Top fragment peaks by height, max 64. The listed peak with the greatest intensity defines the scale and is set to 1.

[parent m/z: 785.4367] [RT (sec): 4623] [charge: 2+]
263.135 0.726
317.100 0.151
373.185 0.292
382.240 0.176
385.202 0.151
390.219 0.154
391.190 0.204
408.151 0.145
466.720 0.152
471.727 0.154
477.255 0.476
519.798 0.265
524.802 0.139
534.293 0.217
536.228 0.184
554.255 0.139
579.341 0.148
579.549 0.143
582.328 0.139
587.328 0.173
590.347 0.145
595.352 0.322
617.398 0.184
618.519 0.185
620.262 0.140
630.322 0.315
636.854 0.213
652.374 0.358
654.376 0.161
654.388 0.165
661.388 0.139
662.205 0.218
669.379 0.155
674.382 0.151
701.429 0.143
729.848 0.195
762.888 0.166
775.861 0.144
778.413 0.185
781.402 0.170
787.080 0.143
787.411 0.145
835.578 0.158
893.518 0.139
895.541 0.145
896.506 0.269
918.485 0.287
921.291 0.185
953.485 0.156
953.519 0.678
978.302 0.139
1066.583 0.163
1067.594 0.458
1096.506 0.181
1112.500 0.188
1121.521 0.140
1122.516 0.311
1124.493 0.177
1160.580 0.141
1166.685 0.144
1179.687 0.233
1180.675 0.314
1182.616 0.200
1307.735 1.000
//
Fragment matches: 263.135 is y2+ +PF | 391.190 is y3+ +Q | 674.382 is y6+ +GLL | 918.485 is y8+ +PF | 595.352 is b6+ | 652.374 is b7+ +G | 896.506 is b9+ +PF | 953.519 is b10+ +G | 477.255 is b10++ | 1066.583 is b11+ +L | 1179.687 is b12+ +L | 590.347 is b12++ | 1307.735 is b13+ +Q | 654.376 is b13++ | 373.185 is y3-H2O+ | 524.802 is b11-H2O++
Likeliest peptide: KGPNVVGPFGLLQPF (99%)
Modifications: none; Monoisotopic mass: 1568.8715 Da; Matched intensity: 39%; Cleavages seen: 7 of 14; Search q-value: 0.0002; Order not shown by the fragments: K1-V6, P8-F9, P14-F15

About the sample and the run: Sample details: organism: Macaca fascicularis; material: sperm. Digestion of the proteins employed trypsin. These spectra were measured on timsTOF Pro.